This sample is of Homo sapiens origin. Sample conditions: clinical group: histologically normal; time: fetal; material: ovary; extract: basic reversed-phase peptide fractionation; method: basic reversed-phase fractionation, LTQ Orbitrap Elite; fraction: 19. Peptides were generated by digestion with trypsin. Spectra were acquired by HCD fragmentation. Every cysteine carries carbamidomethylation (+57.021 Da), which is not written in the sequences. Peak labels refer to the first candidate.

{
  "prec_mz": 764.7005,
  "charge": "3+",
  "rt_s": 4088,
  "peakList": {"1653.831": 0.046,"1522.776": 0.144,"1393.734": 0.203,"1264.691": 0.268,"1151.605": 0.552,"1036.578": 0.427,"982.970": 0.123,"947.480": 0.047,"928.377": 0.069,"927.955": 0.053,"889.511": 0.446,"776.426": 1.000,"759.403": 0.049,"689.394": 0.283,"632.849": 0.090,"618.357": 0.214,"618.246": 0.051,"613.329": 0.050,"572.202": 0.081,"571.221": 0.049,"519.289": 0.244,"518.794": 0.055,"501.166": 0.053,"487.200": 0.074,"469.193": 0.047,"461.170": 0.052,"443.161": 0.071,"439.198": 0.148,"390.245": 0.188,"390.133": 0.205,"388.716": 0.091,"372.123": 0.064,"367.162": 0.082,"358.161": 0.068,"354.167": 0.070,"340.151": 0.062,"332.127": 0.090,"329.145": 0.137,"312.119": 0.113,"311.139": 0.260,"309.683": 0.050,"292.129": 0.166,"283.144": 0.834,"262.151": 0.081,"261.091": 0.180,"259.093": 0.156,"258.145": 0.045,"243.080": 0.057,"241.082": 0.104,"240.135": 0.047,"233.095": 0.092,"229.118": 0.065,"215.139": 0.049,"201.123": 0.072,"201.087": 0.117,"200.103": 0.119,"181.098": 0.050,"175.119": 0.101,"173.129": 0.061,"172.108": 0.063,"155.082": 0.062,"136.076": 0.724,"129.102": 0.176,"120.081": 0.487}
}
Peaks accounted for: 175.119 [y1+ +R], 262.151 [y2+ +S], 390.245 [y3+ +K], 519.289 [y4+ +E], 618.357 [y5+ +V], 309.683 [y5++], 689.394 [y6+ +A], 776.426 [y7+ +S], 388.716 [y7++], 889.511 [y8+ +I], 1036.578 [y9+ +F], 518.794 [y9++], 1151.605 [y10+ +D], 1264.691 [y11+ +L], 632.849 [y11++], 1393.734 [y12+ +E], 1522.776 [y13+ +E], 1653.831 [y14+ +M], 311.139 [b2+ +FY], 439.198 [b3+ +Q], 759.403 [y7-NH3+], 982.970 [y17-NH3++], 283.144 [a2+], 172.108 [internal QA-CO], 173.129 [internal IS-CO], 200.103 [internal QA], 201.087 [internal AE], 201.123 [internal IS], 229.118 [internal LD], 233.095 [internal EM-CO], 240.135 [internal EK-H2O], 241.082 [internal EE-H2O], 243.080 [internal EM-H2O], 258.145 [internal EK], 259.093 [internal EE], 261.091 [internal EM], 292.129 [internal YQ], 329.145 [internal QAE], 332.127 [internal AEM], 340.151 [internal ELD-H2O], 358.161 [internal ELD], 372.123 [internal EME-H2O], 390.133 [internal EME], 461.170 [internal AEME], 487.200 [internal EELD], 120.081 [imm. F], 136.076 [imm. Y]
Peptide call: FYQAEMEELDFISAVEKSR (near certain, 99%)
Elemental formula: C102H154N24O34S
Calculated monoisotopic mass: 2291.0780 Da
Mass error: +0.7 ppm
Intensity explained: 89%
Cleavages seen: 16 of 18
Protein match: Serpin B6 (SERPINB6, P35237)
Position in protein: 113-131
Measured neutral mass: 2291.080 Da